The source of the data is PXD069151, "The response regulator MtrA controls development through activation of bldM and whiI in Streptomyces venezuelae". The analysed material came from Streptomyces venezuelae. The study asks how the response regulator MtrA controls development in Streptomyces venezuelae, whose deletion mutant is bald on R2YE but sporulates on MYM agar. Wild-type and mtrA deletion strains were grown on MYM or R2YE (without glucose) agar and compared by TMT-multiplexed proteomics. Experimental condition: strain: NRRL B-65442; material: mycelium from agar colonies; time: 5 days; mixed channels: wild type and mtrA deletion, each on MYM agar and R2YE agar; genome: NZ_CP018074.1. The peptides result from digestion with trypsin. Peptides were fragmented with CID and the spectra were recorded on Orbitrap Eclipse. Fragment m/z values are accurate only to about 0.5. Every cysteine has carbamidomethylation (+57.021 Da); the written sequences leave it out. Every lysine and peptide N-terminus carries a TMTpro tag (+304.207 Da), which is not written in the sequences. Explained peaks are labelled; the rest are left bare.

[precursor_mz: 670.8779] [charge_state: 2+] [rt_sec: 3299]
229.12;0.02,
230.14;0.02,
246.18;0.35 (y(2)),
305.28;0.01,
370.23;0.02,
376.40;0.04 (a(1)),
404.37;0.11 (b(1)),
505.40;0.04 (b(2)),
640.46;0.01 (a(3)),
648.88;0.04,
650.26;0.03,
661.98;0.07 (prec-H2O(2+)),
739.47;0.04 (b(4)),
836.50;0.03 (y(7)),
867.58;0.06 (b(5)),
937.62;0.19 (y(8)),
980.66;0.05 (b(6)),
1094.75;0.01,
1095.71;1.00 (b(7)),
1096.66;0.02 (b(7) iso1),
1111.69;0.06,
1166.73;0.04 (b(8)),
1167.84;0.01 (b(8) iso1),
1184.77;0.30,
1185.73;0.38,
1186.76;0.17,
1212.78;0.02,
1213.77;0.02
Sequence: VTYAQLDAR - firm
Chemical formula: C53[13C]7H98N14[15N]2O18 | Theoretical neutral mass: 1339.7421 Da | Precursor mass error: -0.6 ppm | Share of listed intensity explained: 65% | Backbone bonds with an ion: 7 of 8 | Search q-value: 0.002 | Protein: Non-ribosomal peptide synthetase (DEJ46_35310, A0A5P2B0C8) | Position in protein: 3795-3803 | Residues whose order the peaks leave open: Y3-A4